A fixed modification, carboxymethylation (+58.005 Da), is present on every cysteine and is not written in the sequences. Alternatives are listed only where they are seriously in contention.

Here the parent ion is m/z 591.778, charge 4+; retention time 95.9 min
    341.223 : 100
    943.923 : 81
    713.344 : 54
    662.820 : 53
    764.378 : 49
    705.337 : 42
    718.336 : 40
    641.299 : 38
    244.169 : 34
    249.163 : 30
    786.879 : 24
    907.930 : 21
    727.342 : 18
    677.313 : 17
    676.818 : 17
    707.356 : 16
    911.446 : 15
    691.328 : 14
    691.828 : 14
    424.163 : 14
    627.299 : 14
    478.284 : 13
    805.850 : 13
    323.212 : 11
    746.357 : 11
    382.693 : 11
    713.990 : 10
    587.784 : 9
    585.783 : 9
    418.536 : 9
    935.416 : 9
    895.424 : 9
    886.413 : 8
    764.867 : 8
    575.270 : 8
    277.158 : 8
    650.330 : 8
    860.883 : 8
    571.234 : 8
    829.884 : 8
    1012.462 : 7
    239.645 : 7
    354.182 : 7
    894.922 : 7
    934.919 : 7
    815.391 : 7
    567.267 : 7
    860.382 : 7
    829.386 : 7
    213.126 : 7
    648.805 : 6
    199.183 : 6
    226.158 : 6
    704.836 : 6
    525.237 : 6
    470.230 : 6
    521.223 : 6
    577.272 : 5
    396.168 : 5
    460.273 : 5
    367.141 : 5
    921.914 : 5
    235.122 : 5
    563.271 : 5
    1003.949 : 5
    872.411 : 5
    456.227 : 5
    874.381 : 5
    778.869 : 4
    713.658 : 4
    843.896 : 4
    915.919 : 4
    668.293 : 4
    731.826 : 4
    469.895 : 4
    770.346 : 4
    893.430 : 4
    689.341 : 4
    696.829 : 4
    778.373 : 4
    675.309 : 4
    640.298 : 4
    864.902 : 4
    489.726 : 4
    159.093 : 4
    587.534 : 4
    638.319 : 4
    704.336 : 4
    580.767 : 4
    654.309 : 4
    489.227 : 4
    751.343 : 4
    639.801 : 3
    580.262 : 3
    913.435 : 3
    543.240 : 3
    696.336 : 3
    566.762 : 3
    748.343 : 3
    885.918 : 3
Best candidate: unidentified
Observed mass: 2363.083 Da

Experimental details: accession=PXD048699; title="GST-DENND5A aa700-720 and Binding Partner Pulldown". The sample was obtained from Rattus norvegicus. Digestion was done with trypsin. Tandem mass spectra were obtained on Orbitrap Fusion.